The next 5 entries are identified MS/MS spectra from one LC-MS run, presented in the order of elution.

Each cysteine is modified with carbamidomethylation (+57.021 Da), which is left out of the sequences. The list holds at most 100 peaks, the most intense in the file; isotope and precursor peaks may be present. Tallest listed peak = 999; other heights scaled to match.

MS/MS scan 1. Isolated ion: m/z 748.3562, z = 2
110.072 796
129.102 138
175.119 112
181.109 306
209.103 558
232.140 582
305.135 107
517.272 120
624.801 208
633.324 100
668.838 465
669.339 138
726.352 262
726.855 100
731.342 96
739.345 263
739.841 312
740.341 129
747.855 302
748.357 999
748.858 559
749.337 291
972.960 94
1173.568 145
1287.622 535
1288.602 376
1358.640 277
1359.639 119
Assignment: HANGENAWVGIDGR
Confidence: good, 90%
Modifications: none
Precursor mass error: +1.0 ppm
Order taken from the database: G4-V9, G10-D12
Fragment annotation:
175.119,y1
232.140,y2
517.272,y5
1173.568,y11
1358.640,y13
209.103,b2
305.135,b3-H2O
181.109,a2
739.345,prec-H2O++
739.841,prec-NH3++
748.357,prec++
110.072,immonium H
740.341,prec-NH3++ iso1
748.858,prec++ iso1
1359.639,y13 iso1

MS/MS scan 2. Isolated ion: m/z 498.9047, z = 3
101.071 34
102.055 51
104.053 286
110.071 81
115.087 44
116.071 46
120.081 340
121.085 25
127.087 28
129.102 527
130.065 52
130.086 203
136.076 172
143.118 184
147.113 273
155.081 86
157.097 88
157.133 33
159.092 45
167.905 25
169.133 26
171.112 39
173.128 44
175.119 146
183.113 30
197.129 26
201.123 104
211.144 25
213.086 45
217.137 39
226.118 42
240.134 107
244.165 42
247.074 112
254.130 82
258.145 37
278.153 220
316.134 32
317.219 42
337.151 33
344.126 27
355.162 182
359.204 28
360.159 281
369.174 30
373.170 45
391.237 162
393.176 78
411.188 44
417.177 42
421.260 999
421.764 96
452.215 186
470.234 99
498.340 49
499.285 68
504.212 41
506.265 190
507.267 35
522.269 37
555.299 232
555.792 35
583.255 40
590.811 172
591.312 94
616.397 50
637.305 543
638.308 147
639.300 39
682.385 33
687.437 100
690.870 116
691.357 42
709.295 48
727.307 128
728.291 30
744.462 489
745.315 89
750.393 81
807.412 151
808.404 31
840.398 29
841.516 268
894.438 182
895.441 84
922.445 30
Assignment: EKDPMSGIMDLMK
Confidence: firm, 99%
Modifications: none
Precursor mass error: -0.4 ppm
Order taken from the database: E1-K2, P4-M5
Fragment annotation:
147.113,y1
278.153,y2
391.237,y3
506.265,y4
637.305,y5
750.393,y6
807.412,y7
894.438,y8
258.145,b2
373.170,b3
745.315,b7
129.102,y1-H2O
130.086,y1-NH3
240.134,b2-H2O
355.162,b3-H2O
452.215,b4-H2O
583.255,b5-H2O
727.307,b7-H2O
728.291,b7-NH3
840.398,b8-H2O
102.055,a1
316.134,internal PMS
344.126,internal DPM
360.159,internal IMD
104.053,immonium M
507.267,y4 iso1
638.308,y5 iso1
895.441,y8 iso1

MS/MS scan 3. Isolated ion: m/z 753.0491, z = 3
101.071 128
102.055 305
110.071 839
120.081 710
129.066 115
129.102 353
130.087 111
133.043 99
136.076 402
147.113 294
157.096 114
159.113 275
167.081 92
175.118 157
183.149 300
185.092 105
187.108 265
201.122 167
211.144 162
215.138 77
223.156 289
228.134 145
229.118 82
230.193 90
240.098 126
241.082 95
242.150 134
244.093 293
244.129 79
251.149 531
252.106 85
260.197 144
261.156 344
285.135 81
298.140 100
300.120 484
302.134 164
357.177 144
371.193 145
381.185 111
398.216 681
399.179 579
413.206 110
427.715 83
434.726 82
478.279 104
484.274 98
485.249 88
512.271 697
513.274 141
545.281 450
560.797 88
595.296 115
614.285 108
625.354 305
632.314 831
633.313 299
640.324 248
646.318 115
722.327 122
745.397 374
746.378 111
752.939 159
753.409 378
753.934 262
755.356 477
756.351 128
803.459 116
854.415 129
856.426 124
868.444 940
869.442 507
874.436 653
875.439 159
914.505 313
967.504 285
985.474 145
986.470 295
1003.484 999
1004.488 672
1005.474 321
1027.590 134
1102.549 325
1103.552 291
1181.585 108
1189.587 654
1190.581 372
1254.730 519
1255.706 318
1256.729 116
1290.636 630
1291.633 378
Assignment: IPSDVLQDVTSVEELSFHNK
Confidence: firm, 99%
Modifications: none
Precursor mass error: -0.9 ppm
Order taken from the database: I1-P2, S3-D4, Q7-D8
Fragment annotation:
147.113,y1
261.156,y2
398.216,y3
545.281,y4
632.314,y5
745.397,y6
874.436,y7
1003.484,y8
1102.549,y9
1189.587,y10
595.296,y10++
1290.636,y11
211.144,b2
413.206,b4
512.271,b5
625.354,b6
868.444,b8
967.504,b9
129.102,y1-H2O
130.087,y1-NH3
244.129,y2-NH3
381.185,y3-NH3
856.426,y7-H2O
985.474,y8-H2O
183.149,a2
484.274,a5
157.096,internal PS-CO
159.113,internal SV-CO
167.081,internal PS-H2O
185.092,internal PS
187.108,internal SV
201.122,internal VT
229.118,internal VE
242.150,internal LQ
244.093,internal QD
252.106,internal HN
285.135,internal FH
300.120,internal PSD
302.134,internal SDV
357.177,internal LQD
399.179,internal FHN
485.249,internal LSFH
640.324,internal PSDVLQ
101.071,immonium Q
102.055,immonium E
110.071,immonium H
120.081,immonium F
513.274,b5 iso1
633.313,y5 iso1
869.442,b8 iso1
875.439,y7 iso1
1004.488,y8 iso1
1103.552,y9 iso1
1190.581,y10 iso1
1291.633,y11 iso1

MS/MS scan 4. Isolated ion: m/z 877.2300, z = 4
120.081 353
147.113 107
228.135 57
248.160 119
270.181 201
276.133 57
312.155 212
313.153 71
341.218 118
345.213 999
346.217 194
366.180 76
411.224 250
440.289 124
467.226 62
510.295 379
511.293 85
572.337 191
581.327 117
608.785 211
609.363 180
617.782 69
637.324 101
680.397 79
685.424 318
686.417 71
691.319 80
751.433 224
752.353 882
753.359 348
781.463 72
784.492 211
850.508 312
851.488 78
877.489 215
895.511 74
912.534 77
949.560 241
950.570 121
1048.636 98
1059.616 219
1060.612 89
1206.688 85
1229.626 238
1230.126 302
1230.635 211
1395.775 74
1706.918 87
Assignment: VGLVAPVDVVVPPGNTGLDPSQTSFFQVLNIPTK
Confidence: good, 90%
Modifications: none
Precursor mass error: +1.2 ppm
Order taken from the database: V1-L3, V4-A5, P6-D8, P12-D19, P20-S24, N30-I31
Fragment annotation:
147.113,y1
248.160,y2
345.213,y3
572.337,y5
685.424,y6
784.492,y7
912.534,y8
1059.616,y9
1206.688,y10
1706.918,y15
1229.626,y23++
270.181,b3
440.289,b5
751.433,b8
850.508,b9
949.560,b10
1048.636,b11
895.511,y8-NH3
1395.775,b15-H2O
228.135,internal QV
276.133,internal FQ
312.155,internal PVD
341.218,internal QVL
366.180,internal PPGN
411.224,internal PVDV
467.226,internal PPGNT
510.295,internal PVDVV
609.363,internal PVDVVV
120.081,immonium F
346.217,y3 iso1
950.570,b10 iso1
1060.612,y9 iso1
1230.126,y23++ iso1
1230.635,y23++ iso2

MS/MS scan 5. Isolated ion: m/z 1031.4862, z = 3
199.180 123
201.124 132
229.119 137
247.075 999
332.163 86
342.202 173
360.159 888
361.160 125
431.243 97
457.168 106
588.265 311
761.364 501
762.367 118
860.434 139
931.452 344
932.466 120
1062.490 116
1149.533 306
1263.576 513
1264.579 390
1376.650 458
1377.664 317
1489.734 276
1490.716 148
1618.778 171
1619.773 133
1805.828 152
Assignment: MDIIDLEDETIDAEILNSMAVTNDHFK
Confidence: firm, 99%
Modifications: none
Precursor mass error: +0.1 ppm
Order taken from the database: M1-D2, I4-D5, L6-A13, T22-D24, H25-K27
Fragment annotation:
431.243,y3
761.364,y6
860.434,y7
931.452,y8
1062.490,y9
1149.533,y10
1263.576,y11
1376.650,y12
1489.734,y13
1618.778,y14
247.075,b2
360.159,b3
588.265,b5
332.163,a3
201.124,internal VT
229.119,internal DI
342.202,internal DII
361.160,b3 iso1
762.367,y6 iso1
1264.579,y11 iso1
1377.664,y12 iso1
1619.773,y14 iso1

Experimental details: Protease for the digest: trypsin. Instrument used: Q Exactive.